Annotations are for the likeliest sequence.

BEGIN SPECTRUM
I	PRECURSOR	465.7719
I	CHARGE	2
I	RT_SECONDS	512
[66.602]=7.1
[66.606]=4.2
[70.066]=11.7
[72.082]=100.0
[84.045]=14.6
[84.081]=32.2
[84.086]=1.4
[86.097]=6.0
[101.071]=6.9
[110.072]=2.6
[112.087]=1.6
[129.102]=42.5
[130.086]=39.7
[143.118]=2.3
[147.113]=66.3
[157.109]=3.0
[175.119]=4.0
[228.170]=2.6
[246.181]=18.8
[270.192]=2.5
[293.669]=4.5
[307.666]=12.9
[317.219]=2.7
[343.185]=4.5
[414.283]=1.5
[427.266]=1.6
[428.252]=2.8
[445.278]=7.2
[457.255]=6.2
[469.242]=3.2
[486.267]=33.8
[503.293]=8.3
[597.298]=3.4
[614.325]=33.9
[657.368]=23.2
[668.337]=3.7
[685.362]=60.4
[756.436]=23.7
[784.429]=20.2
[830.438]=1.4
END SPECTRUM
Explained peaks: y_1 147.113; y_2 246.181; y_3 317.219; y_4 445.278; b_2 270.192; b_4 486.267; b_5 614.325; b_5 2+ 307.666; b_6 685.362; b_6 2+ 343.185; b_7 784.429; y_1-H2O 129.102; y_1-NH3 130.086; y_2-H2O 228.170; y_4-H2O 427.266; y_4-NH3 428.252; b_4-NH3 469.242; b_5-NH3 597.298; b_6-NH3 668.337; a_6 657.368; a_7 756.436; parent-NH3 2+ 457.255; imm. V 72.082; imm. Q-NH3 84.045; imm. K-NH3 84.081; imm. L/I 86.097; imm. Q 101.071; imm. R-NH3 112.087
Candidates, best first:
1) RLTDQAVK - 99%
Chemical formula: C39H71N13O13 | Backbone bonds with an ion: 5 of 7 | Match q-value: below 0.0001 | Protein: Phosphoenolpyruvate carboxykinase [GTP] (pckG, Q1DCV2) | Location: 48-55 | Species: Myxococcus xanthus | Order not shown by the fragments: R1-L2, T3-D4

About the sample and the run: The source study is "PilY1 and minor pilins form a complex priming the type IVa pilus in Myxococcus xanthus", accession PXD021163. The sample originates from Myxococcus xanthus DK 1622. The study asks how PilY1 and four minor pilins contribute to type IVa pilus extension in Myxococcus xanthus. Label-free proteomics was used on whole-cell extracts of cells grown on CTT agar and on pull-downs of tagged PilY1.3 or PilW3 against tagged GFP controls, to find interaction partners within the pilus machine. Digestion of the proteins employed trypsin. The measurements were made on Q Exactive.